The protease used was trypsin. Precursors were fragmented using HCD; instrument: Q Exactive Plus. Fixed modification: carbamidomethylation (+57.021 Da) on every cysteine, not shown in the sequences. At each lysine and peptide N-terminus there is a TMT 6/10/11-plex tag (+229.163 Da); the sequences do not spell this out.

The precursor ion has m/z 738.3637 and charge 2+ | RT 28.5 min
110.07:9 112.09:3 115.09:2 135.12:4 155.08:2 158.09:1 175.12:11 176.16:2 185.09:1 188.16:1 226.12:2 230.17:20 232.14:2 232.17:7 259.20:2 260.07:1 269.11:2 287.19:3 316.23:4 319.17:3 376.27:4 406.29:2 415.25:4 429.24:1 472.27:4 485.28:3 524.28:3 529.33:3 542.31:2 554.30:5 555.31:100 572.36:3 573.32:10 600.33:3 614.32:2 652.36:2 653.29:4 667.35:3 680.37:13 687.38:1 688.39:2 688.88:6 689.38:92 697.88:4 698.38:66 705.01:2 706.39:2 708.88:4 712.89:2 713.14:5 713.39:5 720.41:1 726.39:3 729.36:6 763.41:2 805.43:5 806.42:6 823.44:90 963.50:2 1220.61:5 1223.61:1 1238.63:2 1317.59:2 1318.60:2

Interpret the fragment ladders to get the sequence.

With a charge of 2+, the precursor at m/z 738.3637 amounts to 1474.713 Da as a neutral molecule.

The y series goes from the C-terminus, and its starting value is water plus a proton (19.018):
y1 175.12: +156.10 = R
y2 232.14: +57.02 = G
y(n) 485.28: +253.14 = a gap, perhaps P + R
y(n) 542.31: +57.03 = G
y(n) 726.39: +184.08 = a gap, perhaps P + S
y(n) 823.44: +97.05 = P
Taking the last y ion from MH+ leaves 652.28 = an unresolved gap

For the b series, read from the N-terminus and start from a proton (1.007):
b1 287.19: +286.18 = G with the terminal +229.16
b2 415.25: +128.06 = Q
b3 472.27: +57.02 = G
b4 653.29: +181.02 = T(+79.97)

That gives GQGT[+79.9663]P<gap 184.08>G<gap 253.14>GR; these steps do not settle the rest.

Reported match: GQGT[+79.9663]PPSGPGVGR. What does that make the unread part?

PS accounts for the 184.08 gap (calc. 184.085).
PGV accounts for the 253.14 gap (calc. 253.143).
Total: 1474.713 Da calculated, 1474.713 Da from the precursor.

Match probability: 0.99
Ions assigned: imm. R-NH3 (112.09) | GP internal (155.08) | y1-NH3+ (158.09) | y1+ (175.12) | PS internal (185.09) | tag ion (230.17) | y2+ (232.14) | a1+ (259.20) | b1+ (287.19) | b2+ (415.25) | b3+ (472.27) | y5+ (485.28) | y6+ (542.31) | b4-H3PO4+ (555.31) | b5-H3PO4+ (652.36) | b4+ (653.29) | prec-H3PO4++ (689.38) | y8+ (726.39) | prec-H2O++ (729.36) | y9-H2O+ (805.43) | y9+ (823.44) | y11-H3PO4+ (963.50)